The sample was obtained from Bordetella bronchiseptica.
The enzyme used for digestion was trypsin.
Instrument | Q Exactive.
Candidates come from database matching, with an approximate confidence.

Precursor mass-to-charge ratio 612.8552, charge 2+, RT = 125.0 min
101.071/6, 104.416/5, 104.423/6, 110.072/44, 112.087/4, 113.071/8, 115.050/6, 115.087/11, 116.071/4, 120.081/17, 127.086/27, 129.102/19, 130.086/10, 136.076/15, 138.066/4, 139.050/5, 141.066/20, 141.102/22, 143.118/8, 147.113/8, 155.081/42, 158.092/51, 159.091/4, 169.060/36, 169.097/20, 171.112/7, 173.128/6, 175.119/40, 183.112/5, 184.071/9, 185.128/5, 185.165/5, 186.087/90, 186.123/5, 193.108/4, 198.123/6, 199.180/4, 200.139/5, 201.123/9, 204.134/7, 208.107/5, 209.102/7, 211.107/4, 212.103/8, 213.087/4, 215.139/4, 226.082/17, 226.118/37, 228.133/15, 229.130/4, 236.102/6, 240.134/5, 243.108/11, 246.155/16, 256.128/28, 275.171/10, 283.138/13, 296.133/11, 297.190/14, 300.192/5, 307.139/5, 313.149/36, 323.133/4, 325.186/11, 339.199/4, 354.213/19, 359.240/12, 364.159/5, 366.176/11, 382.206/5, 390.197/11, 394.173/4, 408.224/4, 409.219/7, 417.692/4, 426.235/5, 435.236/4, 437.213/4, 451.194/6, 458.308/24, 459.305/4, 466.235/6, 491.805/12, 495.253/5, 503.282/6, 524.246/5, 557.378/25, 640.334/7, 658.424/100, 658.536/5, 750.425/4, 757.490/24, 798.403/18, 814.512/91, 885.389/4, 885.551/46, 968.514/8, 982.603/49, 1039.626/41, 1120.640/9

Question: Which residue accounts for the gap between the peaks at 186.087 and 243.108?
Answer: The residue mass of glycine (G) is 57.021, which matches the gap of 57.021.

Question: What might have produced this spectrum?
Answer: NAGPAGVTVVIAR
Probability correct: 0.99

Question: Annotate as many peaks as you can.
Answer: 175.119 is y1 | 246.155 is y2 | 359.240 is y3 | 458.308 is y4 | 557.378 is y5 | 658.424 is y6 | 757.490 is y7 | 814.512 is y8 | 885.551 is y9 | 982.603 is y10 | 491.805 is y10²⁺ | 1039.626 is y11 | 186.087 is b2 | 243.108 is b3 | 229.130 is y2-NH3 | 169.060 is b2-NH3 | 226.082 is b3-NH3 | 323.133 is b4-NH3 | 394.173 is b5-NH3 | 451.194 is b6-NH3 | 158.092 is a2 | 127.086 is internal GP-CO | 141.102 is internal PA-CO | 155.081 is internal GP | 169.097 is internal PA | 173.128 is internal VT-CO | 183.112 is internal VT-H2O | 185.128 is internal IA | 201.123 is internal VT | 226.118 is internal AGP | 228.133 is internal AGV | 283.138 is internal GPAG | 300.192 is internal VTV | 325.186 is internal PAGV | 426.235 is internal PAGVT | 112.087 is imm R-NH3

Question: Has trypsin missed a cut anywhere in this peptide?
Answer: Zero missed sites.

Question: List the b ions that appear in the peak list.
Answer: b2 and b3.

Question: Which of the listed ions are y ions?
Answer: y1, y2, y3, y4, y5, y6, y7, y8, y9, y10 and y11.

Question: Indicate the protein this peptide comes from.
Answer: Phosphoserine aminotransferase (serC, Q7WGU2), residues 214 to 226.